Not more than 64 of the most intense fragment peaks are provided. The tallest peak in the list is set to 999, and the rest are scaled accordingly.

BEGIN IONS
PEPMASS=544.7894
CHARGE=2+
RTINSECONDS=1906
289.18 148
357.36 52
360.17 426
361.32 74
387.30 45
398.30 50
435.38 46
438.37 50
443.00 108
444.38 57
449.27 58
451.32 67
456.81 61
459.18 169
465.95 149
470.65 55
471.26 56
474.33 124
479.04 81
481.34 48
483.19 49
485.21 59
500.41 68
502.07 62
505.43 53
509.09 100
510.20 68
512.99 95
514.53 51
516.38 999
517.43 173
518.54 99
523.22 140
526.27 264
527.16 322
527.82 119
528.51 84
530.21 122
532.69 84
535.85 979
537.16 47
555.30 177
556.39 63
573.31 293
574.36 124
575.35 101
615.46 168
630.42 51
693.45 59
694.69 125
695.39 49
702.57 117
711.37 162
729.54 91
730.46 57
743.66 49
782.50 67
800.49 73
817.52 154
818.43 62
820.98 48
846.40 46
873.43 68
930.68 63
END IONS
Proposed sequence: GTLDSVGVANR
Estimated confidence: 99%
Modifications: none
Elemental formula: C44H77N15O17
Precursor neutral mass: 1087.564 Da
Matched peaks: y5 (516.38), p-H2O²⁺ (535.85), y3 (360.17), b6 (573.31), b6-H2O (555.30), y5 isotope (517.43), y4 (459.18), y6 (615.46), b8-H2O (711.37), y8 (817.52), y9²⁺ (465.95), y2 (289.18), b5 (474.33), b6 isotope (574.36), y7 (702.57), b8 (729.54), y3 isotope (361.32), b9-H2O (782.50), b6-H2O isotope (556.39), y9 (930.68), y8 isotope (818.43), b7 (630.42), b4 (387.30)

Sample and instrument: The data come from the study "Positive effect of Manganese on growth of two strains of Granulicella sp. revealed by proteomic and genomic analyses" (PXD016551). Organism: Granulicella sp. Experimental condition: strain: WH15; genome: CP042596; material: cells (cytosolic protein extract); time: day 4 of growth; medium: PSYL5 medium. Protein cleavage by trypsin. MS2 spectra: CID, acquired on LTQ Orbitrap Velos. Fragment m/z values are accurate only to about 0.5.